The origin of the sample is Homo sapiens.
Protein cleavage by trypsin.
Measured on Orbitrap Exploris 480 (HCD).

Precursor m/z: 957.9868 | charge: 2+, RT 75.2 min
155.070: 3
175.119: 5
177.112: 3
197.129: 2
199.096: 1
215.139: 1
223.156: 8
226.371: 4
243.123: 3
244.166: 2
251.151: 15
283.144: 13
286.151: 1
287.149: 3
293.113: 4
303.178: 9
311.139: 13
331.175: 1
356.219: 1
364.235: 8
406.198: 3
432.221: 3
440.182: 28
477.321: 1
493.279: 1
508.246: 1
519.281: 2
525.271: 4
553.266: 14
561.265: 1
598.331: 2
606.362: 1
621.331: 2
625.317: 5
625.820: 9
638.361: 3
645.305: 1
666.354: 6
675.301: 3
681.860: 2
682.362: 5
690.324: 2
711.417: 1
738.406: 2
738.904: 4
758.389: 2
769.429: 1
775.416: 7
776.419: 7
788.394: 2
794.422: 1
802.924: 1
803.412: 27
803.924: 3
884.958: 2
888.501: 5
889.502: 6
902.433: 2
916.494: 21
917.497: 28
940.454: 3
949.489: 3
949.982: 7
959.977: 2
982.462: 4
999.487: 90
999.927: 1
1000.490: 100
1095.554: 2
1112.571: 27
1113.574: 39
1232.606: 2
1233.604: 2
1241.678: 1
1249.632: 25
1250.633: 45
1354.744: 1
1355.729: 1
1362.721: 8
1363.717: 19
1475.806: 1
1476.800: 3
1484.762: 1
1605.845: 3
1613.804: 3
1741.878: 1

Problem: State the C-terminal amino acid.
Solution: Arginine, i.e. R.

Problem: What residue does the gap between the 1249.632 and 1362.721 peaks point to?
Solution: The observed gap, 113.089, agrees with the residue mass of leucine or isoleucine (L/I), 113.084.

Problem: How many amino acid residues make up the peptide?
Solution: Its length is 15 residues.

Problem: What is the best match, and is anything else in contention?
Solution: FYEILHLPNLNEEQR, firm

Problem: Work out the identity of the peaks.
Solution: 175.119 -> y1, 223.156 -> LH-CO internal, 251.151 -> LH internal, 283.144 -> a2, 286.151 -> y2-NH3, 293.113 -> YE internal, 303.178 -> y2, 311.139 -> b2, 356.219 -> EIL internal, 364.235 -> ILH internal, 406.198 -> YEI internal, 432.221 -> y3, 440.182 -> b3, 477.321 -> ILHL internal, 493.279 -> EILH internal, 519.281 -> YEIL internal, 525.271 -> a4, 553.266 -> b4, 561.265 -> y4, 625.317 -> y10++, 666.354 -> b5, 675.301 -> y5, 681.860 -> y11++, 738.406 -> y12++, 775.416 -> a6, 776.419 -> a6 13C, 788.394 -> y6, 802.924 -> y13++, 803.412 -> b6, 888.501 -> a7, 902.433 -> y7, 916.494 -> b7, 982.462 -> y8-NH3, 999.487 -> y8, 1000.490 -> y8 13C, 1095.554 -> y9-NH3, 1112.571 -> y9, 1232.606 -> y10-NH3, 1233.604 -> y10-NH3 13C, 1249.632 -> y10, 1362.721 -> y11, 1475.806 -> y12